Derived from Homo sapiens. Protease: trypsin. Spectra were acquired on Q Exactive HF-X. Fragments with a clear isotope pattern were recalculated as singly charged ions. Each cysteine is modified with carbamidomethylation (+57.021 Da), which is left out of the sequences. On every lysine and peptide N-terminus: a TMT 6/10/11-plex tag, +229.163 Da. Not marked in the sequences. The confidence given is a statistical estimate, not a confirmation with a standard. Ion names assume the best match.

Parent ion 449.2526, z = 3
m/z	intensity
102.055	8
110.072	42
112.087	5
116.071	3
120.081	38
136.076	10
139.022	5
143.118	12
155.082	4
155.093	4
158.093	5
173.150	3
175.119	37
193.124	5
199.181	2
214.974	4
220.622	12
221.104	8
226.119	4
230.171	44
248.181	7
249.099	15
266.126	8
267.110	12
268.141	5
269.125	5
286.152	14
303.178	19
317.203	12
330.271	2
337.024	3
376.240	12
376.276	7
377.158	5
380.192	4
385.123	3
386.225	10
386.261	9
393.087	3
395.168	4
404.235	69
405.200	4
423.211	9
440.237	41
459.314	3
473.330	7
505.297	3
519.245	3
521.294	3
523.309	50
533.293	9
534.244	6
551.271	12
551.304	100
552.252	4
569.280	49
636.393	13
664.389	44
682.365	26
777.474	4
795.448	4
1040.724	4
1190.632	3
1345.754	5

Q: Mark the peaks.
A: 175.12 -> y1 +R | 303.18 -> y2 +Q | 440.24 -> y3 +H | 220.62 -> y3 2+ | 569.28 -> y4 +E | 682.37 -> y5 +I | 795.45 -> y6 +L | 317.20 -> b1 +S | 404.24 -> b2 +S | 551.30 -> b3 +F | 664.39 -> b4 +L | 777.47 -> b5 +I | 158.09 -> y1-NH3 | 286.15 -> y2-NH3 | 423.21 -> y3-NH3 | 551.27 -> y4-H2O | 552.25 -> y4-NH3 | 386.23 -> b2-H2O | 533.29 -> b3-H2O | 376.24 -> a2 | 523.31 -> a3 | 636.39 -> a4 | 1345.75 -> precursor | 249.10 -> internal-EH-H2O | 266.13 -> internal-HQ | 267.11 -> internal-EH | 377.16 -> internal-EHQ-H2O | 380.19 -> internal-IEH | 395.17 -> internal-EHQ | 102.06 -> imm(E) | 110.07 -> imm(H) | 112.09 -> imm(R-NH3) | 120.08 -> imm(F) | 230.17 -> tag ion

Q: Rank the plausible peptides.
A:
- SSFLIEHQR - confident

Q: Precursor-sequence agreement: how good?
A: The computed m/z is 449.2524; the error is therefore +0.5 ppm.

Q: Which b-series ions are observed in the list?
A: b1, b2, b3, b4 and b5.